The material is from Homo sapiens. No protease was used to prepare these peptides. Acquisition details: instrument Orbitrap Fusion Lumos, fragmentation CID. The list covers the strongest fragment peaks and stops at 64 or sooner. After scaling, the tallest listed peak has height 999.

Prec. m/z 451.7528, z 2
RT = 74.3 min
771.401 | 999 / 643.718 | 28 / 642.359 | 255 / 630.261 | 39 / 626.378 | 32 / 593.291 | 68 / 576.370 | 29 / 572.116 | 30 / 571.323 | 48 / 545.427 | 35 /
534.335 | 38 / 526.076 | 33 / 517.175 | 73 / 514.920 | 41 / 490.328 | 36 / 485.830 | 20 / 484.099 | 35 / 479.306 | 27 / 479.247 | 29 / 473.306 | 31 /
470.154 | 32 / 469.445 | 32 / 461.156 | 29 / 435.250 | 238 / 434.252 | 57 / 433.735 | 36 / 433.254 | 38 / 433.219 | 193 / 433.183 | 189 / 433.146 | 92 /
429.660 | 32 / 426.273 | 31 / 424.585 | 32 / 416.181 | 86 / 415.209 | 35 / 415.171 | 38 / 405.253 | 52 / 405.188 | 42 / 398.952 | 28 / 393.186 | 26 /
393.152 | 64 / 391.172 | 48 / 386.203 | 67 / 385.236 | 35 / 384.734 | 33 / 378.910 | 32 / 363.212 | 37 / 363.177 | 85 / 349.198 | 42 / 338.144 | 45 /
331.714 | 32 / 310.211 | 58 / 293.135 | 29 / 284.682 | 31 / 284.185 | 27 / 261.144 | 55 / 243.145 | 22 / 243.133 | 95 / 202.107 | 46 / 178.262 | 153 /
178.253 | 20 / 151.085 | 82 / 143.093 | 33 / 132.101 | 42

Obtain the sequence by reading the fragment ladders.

Converting the precursor at m/z 451.7528 (2+) to neutral mass gives 901.491 Da.

We read the y series from the C-terminus, starting from water plus a proton (19.018):
y1 132.101: +113.083 = L/I
y2 261.144: +129.043 = E
y4 479.247: +218.103 = tentatively A + F, order unknown
y? 593.291: +114.044 = a gap consistent with N, or G + G
Taking the last y ion from MH+ leaves 309.21 = an unassigned stretch

b ions, from the N-terminus, starting at a proton (1.007):
b? 310.211: +309.204 = an unassigned stretch
b? 571.323: +261.112 = tentatively F + N, order unknown
b? 642.359: +71.036 = A
b? 771.401: +129.042 = E
Spacing between the final b ion and MH+ minus water: 113.09 = L/I

Across the two ladders, b 571.323 to the complement of y 479.247: 147.06 = F

What the steps support is [309.204 Da][114.044 Da]FAEL; they leave the rest open. Read L as L or I.

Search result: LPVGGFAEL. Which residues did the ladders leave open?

309.204 = LPV (calculated 309.205)
114.044 = GG (calculated 114.043)
Peptide mass: 901.491 Da (calculated).

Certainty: 0.99
What each peak is:
- y1, 132.101
- y2, 261.144
- y4, 479.247
- y6, 593.291
- b3, 310.211
- b6, 571.323
- b7, 642.359
- b8, 771.401
- y2-H2O, 243.133